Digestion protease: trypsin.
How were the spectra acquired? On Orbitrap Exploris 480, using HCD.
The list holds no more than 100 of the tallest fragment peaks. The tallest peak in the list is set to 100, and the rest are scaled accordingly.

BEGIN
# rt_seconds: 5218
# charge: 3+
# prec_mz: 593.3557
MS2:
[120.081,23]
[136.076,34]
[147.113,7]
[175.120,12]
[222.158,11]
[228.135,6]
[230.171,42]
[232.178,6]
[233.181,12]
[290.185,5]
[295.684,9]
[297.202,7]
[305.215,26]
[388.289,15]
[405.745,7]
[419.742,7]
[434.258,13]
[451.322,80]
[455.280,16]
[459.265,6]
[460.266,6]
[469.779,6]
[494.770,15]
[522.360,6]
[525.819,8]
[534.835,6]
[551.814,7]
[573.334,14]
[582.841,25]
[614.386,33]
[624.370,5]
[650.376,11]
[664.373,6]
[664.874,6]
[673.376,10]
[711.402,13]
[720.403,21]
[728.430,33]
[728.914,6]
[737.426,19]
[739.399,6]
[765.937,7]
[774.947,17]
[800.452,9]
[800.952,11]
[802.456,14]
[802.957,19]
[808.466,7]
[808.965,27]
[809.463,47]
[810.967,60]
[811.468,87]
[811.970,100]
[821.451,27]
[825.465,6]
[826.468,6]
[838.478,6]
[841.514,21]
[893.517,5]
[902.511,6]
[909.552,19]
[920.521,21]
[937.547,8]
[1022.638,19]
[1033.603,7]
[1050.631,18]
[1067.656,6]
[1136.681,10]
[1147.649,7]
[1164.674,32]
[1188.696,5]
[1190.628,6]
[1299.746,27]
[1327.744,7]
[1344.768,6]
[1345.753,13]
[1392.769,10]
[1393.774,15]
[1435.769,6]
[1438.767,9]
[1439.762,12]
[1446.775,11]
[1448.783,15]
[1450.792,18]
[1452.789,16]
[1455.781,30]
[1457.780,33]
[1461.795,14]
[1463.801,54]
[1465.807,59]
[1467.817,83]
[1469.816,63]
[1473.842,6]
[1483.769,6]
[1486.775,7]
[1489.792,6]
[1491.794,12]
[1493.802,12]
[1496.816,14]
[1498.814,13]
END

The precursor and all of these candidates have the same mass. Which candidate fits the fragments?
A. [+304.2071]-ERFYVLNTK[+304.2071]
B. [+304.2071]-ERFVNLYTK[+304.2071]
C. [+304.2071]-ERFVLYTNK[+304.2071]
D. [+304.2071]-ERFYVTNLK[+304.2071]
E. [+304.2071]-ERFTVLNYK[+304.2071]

[+304.2071]-ERFTVLNYK[+304.2071], option E. For the b and y ions, the match counts are 7 for A, 7 for B, 7 for C, 7 for D and 17 for E.

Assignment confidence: near certain
Marked peaks:
* 451.32 = y1+
* 614.39 = y2+
* 728.43 = y3+
* 841.51 = y4+
* 1188.70 = y7+
* 434.26 = b1+
* 295.68 = b2++
* 737.43 = b3+
* 838.48 = b4+
* 419.74 = b4++
* 937.55 = b5+
* 1050.63 = b6+
* 525.82 = b6++
* 1164.67 = b7+
* 582.84 = b7++
* 1327.74 = b8+
* 664.37 = b8++
* 711.40 = y3-NH3+
* 573.33 = b2-NH3+
* 720.40 = b3-NH3+
* 821.45 = b4-NH3+
* 920.52 = b5-NH3+
* 1033.60 = b6-NH3+
* 1147.65 = b7-NH3+
* 909.55 = a5+
* 1022.64 = a6+
* 1136.68 = a7+
* 1299.75 = a8+
* 120.08 = immonium F
* 136.08 = immonium Y
* 305.22 = intact tag
* 664.87 = b8++ isotope